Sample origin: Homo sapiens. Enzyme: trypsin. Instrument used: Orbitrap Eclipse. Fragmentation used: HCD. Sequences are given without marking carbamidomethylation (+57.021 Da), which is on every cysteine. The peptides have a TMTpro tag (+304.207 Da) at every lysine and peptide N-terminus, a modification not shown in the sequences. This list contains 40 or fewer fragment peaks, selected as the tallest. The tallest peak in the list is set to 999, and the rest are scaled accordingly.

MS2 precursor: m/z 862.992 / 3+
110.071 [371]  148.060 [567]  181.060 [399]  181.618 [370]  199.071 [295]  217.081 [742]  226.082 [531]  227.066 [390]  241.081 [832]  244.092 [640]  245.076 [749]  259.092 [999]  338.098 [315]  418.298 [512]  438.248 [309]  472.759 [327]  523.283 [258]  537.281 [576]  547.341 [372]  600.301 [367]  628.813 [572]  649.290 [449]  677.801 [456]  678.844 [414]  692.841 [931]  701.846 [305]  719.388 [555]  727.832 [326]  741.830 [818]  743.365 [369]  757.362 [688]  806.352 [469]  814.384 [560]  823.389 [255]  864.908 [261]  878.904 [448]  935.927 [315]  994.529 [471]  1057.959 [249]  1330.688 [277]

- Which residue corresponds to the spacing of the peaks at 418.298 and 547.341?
  Observed difference: 129.043. Matching residue: glutamate (E). Residue mass: 129.043.

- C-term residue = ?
  Glutamate, symbol E.

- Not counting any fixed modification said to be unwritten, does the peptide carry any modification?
  Yes, namely phosphorylation on S6 and phosphorylation on S9.

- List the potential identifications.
  LEGDRS[Phospho]EGS[Phospho]GQENENEDEE
Confidence: 99%
Also possible: none

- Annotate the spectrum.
  148.060 y_1; 259.092 y_2-H2O; 418.298 b_1; 438.248 b_5(2+); 472.759 b_6-H3PO4(2+); 537.281 b_7-H3PO4(2+); 547.341 b_2; 649.290 b_9-H3PO4(2+); 677.801 b_10-H3PO4(2+); 719.388 b_4; 741.830 b_11-H3PO4(2+); 806.352 b_12-H3PO4(2+)

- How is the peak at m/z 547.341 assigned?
  mz=547.341; ion=b_2; description=the first 2 residues (LE), charge 1+